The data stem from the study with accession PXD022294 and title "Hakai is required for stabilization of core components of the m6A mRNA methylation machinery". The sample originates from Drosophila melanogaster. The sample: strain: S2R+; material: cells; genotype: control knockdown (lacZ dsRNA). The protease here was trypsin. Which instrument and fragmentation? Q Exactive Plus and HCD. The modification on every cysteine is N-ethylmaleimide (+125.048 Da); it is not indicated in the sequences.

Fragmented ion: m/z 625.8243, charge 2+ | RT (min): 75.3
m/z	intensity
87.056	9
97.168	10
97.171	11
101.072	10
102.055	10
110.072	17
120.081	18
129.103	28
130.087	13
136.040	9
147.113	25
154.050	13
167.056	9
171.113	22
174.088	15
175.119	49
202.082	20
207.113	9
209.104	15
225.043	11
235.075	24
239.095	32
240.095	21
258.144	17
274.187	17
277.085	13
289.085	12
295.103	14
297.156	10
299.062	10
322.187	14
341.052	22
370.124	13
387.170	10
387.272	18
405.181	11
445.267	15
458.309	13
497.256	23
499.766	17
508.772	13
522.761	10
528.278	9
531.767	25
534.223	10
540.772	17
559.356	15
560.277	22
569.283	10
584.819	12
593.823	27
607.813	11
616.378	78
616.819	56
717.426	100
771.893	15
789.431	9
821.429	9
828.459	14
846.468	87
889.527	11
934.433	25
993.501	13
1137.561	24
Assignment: LGSM[Oxidation]ETGTALVR
Estimated probability: 0.99
Mods: oxidation on M4 | Error: +0.3 ppm | Share of listed intensity explained: 58% | Backbone bonds with an ion: 11 of 11 | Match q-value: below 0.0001 | Source protein: Tripeptidyl-peptidase 2 (TppII, Q9V6K1) | Location: 395-406 | Organism: Drosophila melanogaster | Order not fixed by the main ion series: none
Marked peaks:
- 717.426: y7
- 846.468: y8
- 616.378: y6
- 616.819: p-H2O²⁺
- 175.119: y1
- 593.823: p-CH4SO²⁺
- 531.767: y10-H2O²⁺
- 235.075: internal-SM[Oxidation]
- 1137.561: y11
- 497.256: y9²⁺
- 560.277: y11-H2O²⁺
- 171.113: b2
- 387.272: y3
- 274.187: y2
- 540.772: y10²⁺
- 258.144: b3
- 559.356: y5
- 828.459: y8-H2O
- 458.309: y4
- 993.501: y9
- 277.085: internal-M[Oxidation]E
- 508.772: y10-CH4SO²⁺
- 405.181: b4
- 569.283: y11²⁺
- 534.223: b5
- 102.055: imm. E
- 387.170: b4-H2O